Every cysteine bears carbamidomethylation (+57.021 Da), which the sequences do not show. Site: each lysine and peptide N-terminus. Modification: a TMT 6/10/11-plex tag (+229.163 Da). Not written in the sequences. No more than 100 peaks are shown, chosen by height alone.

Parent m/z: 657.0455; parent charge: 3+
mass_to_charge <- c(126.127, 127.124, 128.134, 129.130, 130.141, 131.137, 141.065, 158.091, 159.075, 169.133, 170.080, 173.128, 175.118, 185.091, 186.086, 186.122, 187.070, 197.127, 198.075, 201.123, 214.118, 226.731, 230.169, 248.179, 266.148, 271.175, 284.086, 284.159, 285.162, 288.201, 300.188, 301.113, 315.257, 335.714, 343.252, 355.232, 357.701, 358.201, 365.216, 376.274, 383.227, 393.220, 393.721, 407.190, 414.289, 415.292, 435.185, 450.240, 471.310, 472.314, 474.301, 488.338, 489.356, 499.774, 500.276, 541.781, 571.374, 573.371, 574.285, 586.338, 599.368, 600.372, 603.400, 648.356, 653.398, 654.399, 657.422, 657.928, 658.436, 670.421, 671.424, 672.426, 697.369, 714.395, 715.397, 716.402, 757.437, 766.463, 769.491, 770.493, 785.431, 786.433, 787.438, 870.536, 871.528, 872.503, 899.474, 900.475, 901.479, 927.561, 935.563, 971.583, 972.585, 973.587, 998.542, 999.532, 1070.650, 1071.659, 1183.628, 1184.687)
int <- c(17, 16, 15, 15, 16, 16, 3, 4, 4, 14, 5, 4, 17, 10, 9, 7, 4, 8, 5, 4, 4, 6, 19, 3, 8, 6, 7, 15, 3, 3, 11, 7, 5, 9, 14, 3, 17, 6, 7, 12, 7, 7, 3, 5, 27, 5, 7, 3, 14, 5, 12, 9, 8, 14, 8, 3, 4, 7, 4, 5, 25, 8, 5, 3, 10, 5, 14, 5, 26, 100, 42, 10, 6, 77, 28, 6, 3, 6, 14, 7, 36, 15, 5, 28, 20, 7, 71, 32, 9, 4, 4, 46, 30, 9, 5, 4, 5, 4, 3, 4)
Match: LAGQDANVTTVPVSVLR
Confidence: very strong, 99%
Modified residues: only the fixed ones; Elemental formula: C83[13C]4H150N23[15N]O27; Error: -3.0 ppm; Intensity explained: 82%; Cleavages seen: 15 of 16; Precursor neutral mass: 1968.115 Da
Peaks accounted for: 126.127 is reporter ion, 127.124 is reporter ion, 128.134 is reporter ion, 129.130 is reporter ion, 130.141 is reporter ion, 131.137 is reporter ion, 158.091 is y1-NH3, 159.075 is internal DA-CO, 169.133 is internal VP-CO, 173.128 is internal VT-CO, 175.118 is y1, 186.086 is internal GQ, 186.122 is internal NV-CO, 187.070 is internal DA, 197.127 is internal VP, 201.123 is internal VT, 214.118 is internal NV, 230.169 is tag ion, 266.148 is internal PVS-H2O, 271.175 is y2-NH3, 284.159 is internal PVS, 285.162 is internal PVS iso1, 288.201 is y2, 300.188 is internal SVL, 301.113 is internal GQD, 315.257 is a1, 335.714 is y6 2+, 343.252 is b1, 383.227 is internal VPVS, 414.289 is b2, 415.292 is b2 iso1, 471.310 is b3, 472.314 is b3 iso1, 474.301 is y4, 500.276 is y14 3+, 571.374 is a4, 573.371 is y5, 599.368 is b4, 600.372 is b4 iso1, 653.398 is y6-NH3, 654.399 is y6-NH3 iso1, 670.421 is y6, 671.424 is y6 iso1, 672.426 is y6 iso2, 697.369 is b5-NH3, 714.395 is b5, 715.397 is b5 iso1, 716.402 is b5 iso2, 757.437 is a6, 769.491 is y7, 770.493 is y7 iso1, 785.431 is b6, 786.433 is b6 iso1, 787.438 is b6 iso2, 870.536 is y8, 871.528 is y8 iso1, 899.474 is b7, 900.475 is b7 iso1, 901.479 is b7 iso2, 971.583 is y9, 972.585 is y9 iso1, 973.587 is y9 iso2, 998.542 is b8, 999.532 is b8 iso1, 1070.650 is y10, 1071.659 is y10 iso1, 1184.687 is y11

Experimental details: Source organism: Arabidopsis thaliana. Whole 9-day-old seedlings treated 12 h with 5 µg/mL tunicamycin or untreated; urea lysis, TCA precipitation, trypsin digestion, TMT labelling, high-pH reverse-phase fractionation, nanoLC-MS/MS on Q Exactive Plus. Proteins were subjected to digestion with trypsin. Fragmented using HCD.